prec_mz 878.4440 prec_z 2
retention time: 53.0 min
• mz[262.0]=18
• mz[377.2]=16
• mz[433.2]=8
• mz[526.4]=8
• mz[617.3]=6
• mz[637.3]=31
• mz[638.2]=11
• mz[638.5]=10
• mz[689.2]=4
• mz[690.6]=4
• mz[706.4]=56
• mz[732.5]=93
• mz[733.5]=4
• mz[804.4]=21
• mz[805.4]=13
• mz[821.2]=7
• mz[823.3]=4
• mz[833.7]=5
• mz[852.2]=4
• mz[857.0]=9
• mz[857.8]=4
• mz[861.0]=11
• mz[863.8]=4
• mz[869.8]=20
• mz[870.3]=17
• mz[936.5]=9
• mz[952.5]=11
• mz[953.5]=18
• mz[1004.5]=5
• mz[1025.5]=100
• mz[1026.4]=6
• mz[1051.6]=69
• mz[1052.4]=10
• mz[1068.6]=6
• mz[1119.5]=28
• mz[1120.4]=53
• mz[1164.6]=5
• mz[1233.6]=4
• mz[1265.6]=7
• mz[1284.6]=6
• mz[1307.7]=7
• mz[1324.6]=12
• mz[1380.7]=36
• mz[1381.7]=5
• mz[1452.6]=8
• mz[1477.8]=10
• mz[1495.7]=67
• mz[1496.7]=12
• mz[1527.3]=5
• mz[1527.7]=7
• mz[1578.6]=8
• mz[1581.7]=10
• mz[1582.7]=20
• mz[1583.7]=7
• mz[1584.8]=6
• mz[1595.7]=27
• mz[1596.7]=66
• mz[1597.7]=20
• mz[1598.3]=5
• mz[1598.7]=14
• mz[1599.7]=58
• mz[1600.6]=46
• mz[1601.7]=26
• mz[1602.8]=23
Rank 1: (+304.21)-GAQQDEADLSYVR (confidence 90%)
Mods: a TMTpro tag on the N-terminus
Calculated mass: 1754.8760 Da
Intensity explained: 15%
Bond coverage: 7 of 12
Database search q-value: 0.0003
Protein match: AmfC protein (KY5_3781c, A0A291QAR6)
Taxon: Streptomyces formicae
Neutral mass: 1754.873 Da
Order taken from the database: G1-A2, L9-V12
Peak assignments: y5 = 637.3, b8 = 1119.5, b5 = 804.4, precursor-NH3++ = 870.3, y6++ = 377.2, b5 iso1 = 805.4, y5 iso1 = 638.2, y8 = 952.5, b12 = 1581.7, b2 = 433.2, b7 = 1004.5, b4 = 689.2, y7 = 823.3

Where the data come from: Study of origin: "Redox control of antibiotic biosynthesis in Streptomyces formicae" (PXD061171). The sample is from Streptomyces formicae. Conditions of this sample: material: whole-cell biomass; medium: SFM agar; time: 5 days growth. Proteins were proteolysed with trypsin. Peptides were fragmented with CID and the spectra were recorded on Orbitrap Eclipse. Fragment masses are of low resolution, good to about 0.5 m/z.